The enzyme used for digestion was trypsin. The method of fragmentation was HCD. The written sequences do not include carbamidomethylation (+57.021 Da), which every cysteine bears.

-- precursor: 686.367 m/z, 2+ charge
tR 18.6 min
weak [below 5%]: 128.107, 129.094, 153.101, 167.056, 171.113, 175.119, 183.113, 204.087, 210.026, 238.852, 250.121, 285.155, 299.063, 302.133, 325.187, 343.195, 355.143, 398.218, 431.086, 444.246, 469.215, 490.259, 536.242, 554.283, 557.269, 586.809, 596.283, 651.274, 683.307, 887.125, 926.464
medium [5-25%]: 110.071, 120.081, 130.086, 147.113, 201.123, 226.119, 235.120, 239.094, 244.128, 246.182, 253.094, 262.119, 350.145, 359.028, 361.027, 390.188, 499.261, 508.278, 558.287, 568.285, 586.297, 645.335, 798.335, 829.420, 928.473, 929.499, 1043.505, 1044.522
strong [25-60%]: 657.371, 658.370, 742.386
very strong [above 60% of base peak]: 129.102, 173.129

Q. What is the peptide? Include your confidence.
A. TVKDVSPHDFVK, confident, 99%

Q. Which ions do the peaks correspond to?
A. Imm-H (110.071); Imm-F (120.081); y1-H2O (129.102); y1-NH3 (130.086); y1 (147.113); a2 (173.129); b2-H2O (183.113); b2 (201.123); y2 (246.182); int. DVS (302.133); int. VKD (343.195); int. PHD (350.145); b4 (444.246); y4-H2O (490.259); y4 (508.278); int. PHDFV (596.283); y5 (645.335); y6 (742.386); y7 (829.420); y9 (1043.505)